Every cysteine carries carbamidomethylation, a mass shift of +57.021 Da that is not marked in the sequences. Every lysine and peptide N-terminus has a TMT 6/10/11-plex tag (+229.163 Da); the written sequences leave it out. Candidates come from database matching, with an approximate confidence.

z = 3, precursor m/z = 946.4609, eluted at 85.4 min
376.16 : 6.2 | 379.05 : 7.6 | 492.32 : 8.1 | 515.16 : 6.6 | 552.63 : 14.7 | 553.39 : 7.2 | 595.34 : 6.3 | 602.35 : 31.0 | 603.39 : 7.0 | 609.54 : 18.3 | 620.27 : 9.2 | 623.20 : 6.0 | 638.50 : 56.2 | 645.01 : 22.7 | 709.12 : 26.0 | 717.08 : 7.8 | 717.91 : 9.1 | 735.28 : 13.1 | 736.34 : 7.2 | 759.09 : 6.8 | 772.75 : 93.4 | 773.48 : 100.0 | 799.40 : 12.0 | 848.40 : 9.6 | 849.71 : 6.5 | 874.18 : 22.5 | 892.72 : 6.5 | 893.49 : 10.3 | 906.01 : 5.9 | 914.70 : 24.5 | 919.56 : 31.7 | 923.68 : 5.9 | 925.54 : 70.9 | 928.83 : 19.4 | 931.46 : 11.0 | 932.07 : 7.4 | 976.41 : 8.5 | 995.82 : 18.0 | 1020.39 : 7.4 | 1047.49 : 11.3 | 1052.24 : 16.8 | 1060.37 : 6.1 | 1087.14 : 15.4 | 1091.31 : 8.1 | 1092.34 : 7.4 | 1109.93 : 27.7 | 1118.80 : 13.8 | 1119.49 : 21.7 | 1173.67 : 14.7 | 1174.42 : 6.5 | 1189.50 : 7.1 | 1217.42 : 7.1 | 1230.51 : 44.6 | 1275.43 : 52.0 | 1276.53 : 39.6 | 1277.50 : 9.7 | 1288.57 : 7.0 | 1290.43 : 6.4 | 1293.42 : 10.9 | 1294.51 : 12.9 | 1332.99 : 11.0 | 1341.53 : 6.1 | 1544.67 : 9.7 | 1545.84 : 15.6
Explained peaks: y3 +GM(ox)R (379.05), y4 +L (492.32), y5 +Q (620.27), y6 +D (735.28), y7 +L (848.40), y8 +Q (976.41), y9 +D (1091.31), y10 +W(ox) (1293.42), b3 +YTE (623.20), b7 (1047.49), b8²⁺ +G (552.63), b9²⁺ +L (609.54), b10 +A (1288.57), b10²⁺ (645.01), b11²⁺ +Q (709.12), b12 +Q (1544.67), b12²⁺ (772.75), b13²⁺ +W(ox) (874.18), b14²⁺ +D (931.46), b16²⁺ +QL (1052.24), b17²⁺ +D (1109.93), b18²⁺ +Q (1173.67), b19²⁺ +L (1230.51), y5-H2O (602.35), a3 (595.34), b15²⁺ or y17²⁺ (995.82), y6 isotope (736.34)
Best hit: YTEHSTVGLAQQW(ox)DQLDQLGM(ox)R
Posterior probability: 0.90
Matched intensity: 43%
Backbone bonds with an ion: 14 of 21
Protein's organism: Mus musculus
Order not shown by the fragments: Y1-E3, H4-V7, G20-R22

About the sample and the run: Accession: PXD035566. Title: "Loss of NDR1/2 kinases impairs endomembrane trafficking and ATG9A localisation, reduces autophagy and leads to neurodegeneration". The analysed material came from Mus musculus. Sample details: strain: C57BL/6J background; material: hippocampus; time: postnatal day 20; extract: total proteome (phospho-enrichment flow-through), high-pH reversed-phase fraction; tmt mix: 5 control and 5 Ndr1/2 double knockout hippocampi; fraction: high-pH fraction 4. Proteins were digested with trypsin. For these measurements the instrument was Orbitrap Eclipse and fragmentation was done by CID. Low-resolution MS/MS; allow 0.5 m/z on fragment masses.